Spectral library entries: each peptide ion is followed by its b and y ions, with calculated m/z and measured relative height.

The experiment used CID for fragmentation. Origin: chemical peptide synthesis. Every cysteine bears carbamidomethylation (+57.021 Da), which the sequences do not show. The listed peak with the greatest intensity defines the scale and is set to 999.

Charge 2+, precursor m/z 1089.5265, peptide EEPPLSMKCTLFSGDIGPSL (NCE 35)
316.187 168 "y3"
356.145 15 "b3"
373.208 775 "y4"
486.292 470 "y5"
566.282 139 "b5"
587.268 33 "b10^2+"
601.319 119 "y6"
653.314 132 "b6"
658.341 244 "y7"
745.373 799 "y8"
760.860 85 "b13^2+"
784.355 298 "b7"
789.371 76 "b14^2+"
846.884 149 "b15^2+"
863.431 39 "y16^2+"
892.441 999 "y9"
903.426 418 "b16^2+"
911.958 109 "y17^2+"
912.450 165 "b8"
931.937 360 "b17^2+"
980.463 171 "b18^2+"
1005.525 457 "y10"
1023.979 323 "b19^2+"
1025.005 118 "y19^2+"
1072.480 381 "b9"
1106.573 43 "y11"
1173.528 228 "b10"
1266.604 272 "y12"
1286.612 757 "b11"
1394.698 572 "y13"
1433.680 902 "b12"
1520.712 350 "b13"
1525.739 250 "y14"
1577.734 108 "b14"
1612.771 415 "y15"
1692.761 491 "b15"
1725.855 20 "y16"
1805.845 992 "b16"
1822.908 84 "y17"
1862.866 441 "b17"

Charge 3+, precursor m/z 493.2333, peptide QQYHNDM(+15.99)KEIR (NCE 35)
175.119 15 "y1"
257.124 24 "b2"
273.174 18 "y4^2+"
279.127 4 "b4^2+"
288.203 76 "y2"
336.148 5 "b5^2+"
346.692 999 "y5^2+"
393.662 3 "b6^2+"
404.205 39 "y6^2+"
417.246 85 "y3"
461.227 187 "y7^2+"
529.756 137 "y8^2+"
545.341 33 "y4"
557.247 12 "b4"
595.748 19 "b9^2+"
611.288 300 "y9^2+"
652.290 7 "b10^2+"
671.290 13 "b5"
675.317 22 "y10^2+"
692.376 33 "y5"
786.317 53 "b6"
807.403 10 "y6"
921.446 6 "y7"
933.352 2 "b7"

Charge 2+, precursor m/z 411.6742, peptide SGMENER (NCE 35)
145.061 76 "b2"
175.119 87 "y1"
274.127 9 "y4^2+"
276.101 144 "b3"
304.162 89 "y2"
339.647 947 "y5^2+"
368.158 112 "y6^2+"
405.144 141 "b4"
418.204 334 "y3"
519.187 29 "b5"
547.247 999 "y4"
648.229 36 "b6"
678.288 320 "y5"
735.309 72 "y6"

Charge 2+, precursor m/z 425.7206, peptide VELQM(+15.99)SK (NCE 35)
147.113 32 "y1"
229.118 421 "b2"
234.145 19 "y2"
255.123 10 "y4^2+"
311.665 59 "y5^2+"
342.202 65 "b3"
376.186 36 "y6^2+"
381.180 75 "y3"
470.261 16 "b4"
509.239 145 "y4"
617.296 16 "b5"
622.323 999 "y5"
704.328 46 "b6"
751.365 105 "y6"

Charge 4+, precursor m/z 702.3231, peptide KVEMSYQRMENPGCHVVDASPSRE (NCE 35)
228.171 6 "b2"
288.143 1 "y5^2+"
288.147 1 "b5^2+"
304.162 2 "y2"
357.213 4 "b3"
366.184 1 "y10^3+"
381.175 1 "y7^2+"
385.188 1 "b9^3+"
391.194 3 "y3"
419.528 1 "y11^3+"
428.202 2 "b10^3+"
433.707 1 "b7^2+"
470.886 13 "y13^3+"
480.243 3 "y9^2+"
488.246 92 "y4"
488.254 92 "b4"
508.900 2 "y14^3+"
511.758 12 "b8^2+"
517.575 16 "b13^3+"
548.773 33 "y10^2+"
551.914 1 "y15^3+"
575.278 99 "y5"
575.286 99 "b5"
577.278 24 "b9^2+"
595.595 2 "y16^3+"
616.604 211 "b15^3+"
628.788 23 "y11^2+"
641.800 34 "b10^2+"
646.315 208 "y6"
647.628 77 "y17^3+"
649.627 173 "b16^3+"
657.299 9 "y12^2+"
682.650 209 "b17^3+"
690.314 42 "y18^3+"
705.825 20 "y13^2+"
720.992 215 "b18^3+"
738.349 5 "b6"
744.669 82 "y19^3+"
744.671 82 "b19^3+"
747.347 8 "b12^2+"
761.342 269 "y7"
773.680 126 "y20^3+"
773.682 126 "b20^3+"
775.858 33 "b13^2+"
827.368 6 "y15^2+"
835.044 3 "b22^3+"
855.873 220 "b14^2+"
860.374 999 "y22^3+"
860.411 999 "y8"
866.408 5 "b7"
893.397 416 "y23^3+"
924.403 185 "b15^2+"
959.479 99 "y9"
970.939 3 "y17^2+"
973.937 20 "b16^2+"
1022.509 4 "b8"
1023.471 2 "b17^2+"
1034.968 3 "y18^2+"
1096.538 15 "y10"
1116.500 7 "y19^2+"
1116.503 7 "b19^2+"
1153.549 1 "b9"
1160.016 2 "y20^2+"
1160.019 2 "b20^2+"
1225.536 4 "y21^2+"
1252.062 2 "b22^2+"
1256.569 3 "y11"
1282.592 1 "b10"
1290.057 1 "y22^2+"
1313.590 1 "y12"
1339.591 1 "y23^2+"
1396.635 2 "b11"
1410.643 1 "y13"
1524.686 1 "y14"
1550.709 1 "b13"
1710.740 1 "b14"

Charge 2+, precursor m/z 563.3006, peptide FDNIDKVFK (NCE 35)
261.176 58 "y4^2+"
263.103 227 "b2"
294.181 358 "y2"
367.179 43 "b6^2+"
375.231 79 "y6^2+"
377.146 284 "b3"
393.250 196 "y3"
432.253 999 "y7^2+"
489.766 394 "y8^2+"
490.230 512 "b4"
490.248 512 "b8^2+"
521.345 547 "y4"
605.257 319 "b5"
636.372 703 "y5"
733.352 57 "b6"
749.456 364 "y6"
832.420 418 "b7"
863.499 458 "y7"
978.525 142 "y8"
979.488 918 "b8"

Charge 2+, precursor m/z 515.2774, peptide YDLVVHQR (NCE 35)
175.119 32 "y1"
270.156 61 "y4^2+"
279.098 175 "b2"
303.178 183 "y2"
319.690 41 "y5^2+"
364.192 34 "b6^2+"
376.232 664 "y6^2+"
392.182 368 "b3"
428.222 6 "b7^2+"
433.746 136 "y7^2+"
440.236 574 "y3"
491.250 183 "b4"
539.305 999 "y4"
590.318 63 "b5"
638.373 437 "y5"
727.377 127 "b6"
751.457 185 "y6"
855.436 41 "b7"
866.484 36 "y7"

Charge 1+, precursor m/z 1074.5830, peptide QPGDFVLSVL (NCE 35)
318.202 2 "y3"
398.167 16 "b4"
431.286 10 "y4"
530.355 25 "y5"
545.235 32 "b5"
644.304 127 "b6"
677.423 22 "y6"
757.388 232 "b7"
792.450 1 "y7"
844.420 188 "b8"
849.472 22 "y8"
943.488 999 "b9"
946.524 48 "y9"

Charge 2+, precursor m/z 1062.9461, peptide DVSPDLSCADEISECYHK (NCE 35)
302.135 8 "b3"
447.235 13 "y3"
607.266 105 "y4"
627.298 23 "b6"
706.284 18 "y11^2+"
714.330 82 "b7"
736.308 71 "y5"
749.800 10 "y12^2+"
806.343 171 "y13^2+"
823.340 359 "y6"
863.856 95 "y14^2+"
874.361 23 "b8"
912.382 999 "y15^2+"
936.424 159 "y7"
945.398 47 "b9"
955.898 488 "y16^2+"
989.893 71 "b17^2+"
1005.433 386 "y17^2+"
1180.494 162 "y9"
1189.468 103 "b11"
1251.531 127 "y10"
1302.552 108 "b12"
1389.584 3 "b13"
1411.562 180 "y11"
1498.594 270 "y12"
1518.626 24 "b14"
1611.678 82 "y13"
1678.657 28 "b15"
1726.705 24 "y14"
1823.757 48 "y15"
1910.790 4 "y16"
1978.779 20 "b17"

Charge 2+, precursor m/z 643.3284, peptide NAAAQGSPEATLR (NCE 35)
186.087 50 "b2"
257.124 248 "b3"
288.203 67 "y2"
328.162 296 "b4"
387.211 2 "y7^2+"
389.251 102 "y3"
456.220 251 "b5"
460.288 58 "y4"
479.751 74 "y9^2+"
513.242 141 "b6"
515.270 143 "y10^2+"
550.788 255 "y11^2+"
586.307 109 "y12^2+"
589.330 24 "y5"
600.274 252 "b7"
686.383 728 "y6"
697.326 7 "b8"
773.415 275 "y7"
826.369 44 "b9"
830.437 999 "y8"
897.406 66 "b10"
958.495 588 "y9"
998.454 63 "b11"
1029.532 498 "y10"
1100.569 95 "y11"
1111.538 39 "b12"
1171.607 2 "y12"

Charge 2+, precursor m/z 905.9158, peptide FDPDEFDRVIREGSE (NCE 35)
263.103 1 "b2"
292.114 1 "y3"
360.155 1 "b3"
395.209 1 "y7^2+"
421.157 1 "y4"
473.259 34 "y8^2+"
475.182 1 "b4"
530.773 2 "y9^2+"
561.249 2 "b9^2+"
577.258 8 "y5"
604.225 49 "b5"
604.307 49 "y10^2+"
668.828 161 "y11^2+"
690.342 6 "y6"
695.841 4 "b11^2+"
726.342 5 "y12^2+"
751.293 2 "b6"
760.362 11 "b12^2+"
774.868 999 "y13^2+"
788.873 2 "b13^2+"
789.410 10 "y7"
832.382 11 "y14^2+"
832.389 11 "b14^2+"
866.320 12 "b7"
945.511 33 "y8"
1022.421 2 "b8"
1060.538 1 "y9"
1121.490 2 "b9"
1207.607 1 "y10"
1234.574 3 "b10"
1336.649 1 "y11"
1390.675 1 "b11"
1451.676 1 "y12"
1548.729 1 "y13"
1663.756 1 "y14"
1663.771 1 "b14"

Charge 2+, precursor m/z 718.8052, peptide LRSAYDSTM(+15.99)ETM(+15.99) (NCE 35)
267.101 494 "y2"
270.192 130 "b2"
357.224 65 "b3"
396.144 102 "y3"
397.196 15 "b7^2+"
428.262 249 "b4"
521.237 25 "b9^2+"
543.179 315 "y4"
585.758 112 "b10^2+"
591.325 999 "b5"
636.282 633 "b11^2+"
644.227 355 "y5"
662.263 17 "y11^2+"
706.352 913 "b6"
731.259 204 "y6"
793.384 465 "b7"
846.286 437 "y7"
894.432 530 "b8"
1009.349 192 "y8"
1041.467 705 "b9"
1080.386 30 "y9"
1167.418 167 "y10"
1170.510 911 "b10"
1271.557 926 "b11"
1323.519 6 "y11"